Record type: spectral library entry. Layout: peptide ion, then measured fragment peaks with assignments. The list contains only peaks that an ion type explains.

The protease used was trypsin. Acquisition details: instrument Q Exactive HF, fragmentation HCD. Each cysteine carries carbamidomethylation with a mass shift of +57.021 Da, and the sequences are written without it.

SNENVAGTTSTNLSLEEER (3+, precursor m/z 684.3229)
[175.119,243] y1
[202.084,236] b2
[230.114,298] internal-AGT
[304.159,176] y2
[314.100,150] b3-NH3
[544.237,317] b5
[562.245,337] y4
[675.328,387] y5
[762.361,999] y6
[875.441,241] y7
[989.486,238] y8
Match confidence: 99%